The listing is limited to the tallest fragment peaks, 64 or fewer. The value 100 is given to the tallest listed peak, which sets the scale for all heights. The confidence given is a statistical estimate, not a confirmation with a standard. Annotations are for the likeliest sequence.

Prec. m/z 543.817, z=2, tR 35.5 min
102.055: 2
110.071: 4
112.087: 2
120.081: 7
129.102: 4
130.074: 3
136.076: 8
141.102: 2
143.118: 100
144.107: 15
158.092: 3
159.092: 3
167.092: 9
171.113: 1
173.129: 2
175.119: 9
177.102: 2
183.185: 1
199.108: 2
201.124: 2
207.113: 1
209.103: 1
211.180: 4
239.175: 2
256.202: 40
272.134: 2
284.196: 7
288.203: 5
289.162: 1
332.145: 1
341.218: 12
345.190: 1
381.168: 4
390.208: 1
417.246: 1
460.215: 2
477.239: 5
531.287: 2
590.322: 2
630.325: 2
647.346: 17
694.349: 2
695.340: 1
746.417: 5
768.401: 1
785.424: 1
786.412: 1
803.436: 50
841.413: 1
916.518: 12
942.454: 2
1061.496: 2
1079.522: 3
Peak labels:
ion	m/z
y1 +R	175.119
y3 +GG	289.162
y4 +T	390.208
y5 +S	477.239
y6 +I	590.322
y7 +G	647.346
y8 +V	746.417
y9 +G	803.436
y10 +L	916.518
b1 +[Carbamidomethyl]-I	171.113
b2 +L	284.196
b3 +G	341.218
y1-NH3	158.092
y3-NH3	272.134
y5-NH3	460.215
y7-NH3	630.325
y9-H2O	785.424
y9-NH3	786.412
a1	143.118
a2	256.202
internal IS-CO	173.129
internal IS	201.124
R-NH3 immonium	112.087
Sequences that fit:
1. [Carbamidomethyl]-ILGVGISTGGR [85%]
Molecular formula: C46H83N15O15
Matched intensity: 75%
Bonds covered: 9 of 10
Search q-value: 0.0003
Taxon: Homo sapiens
Neutral mass: 1085.619 Da
Residues the ladder does not order: none

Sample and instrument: Sample origin: Homo sapiens. Enzymatic digestion was performed using trypsin. The measurements were made on Q Exactive.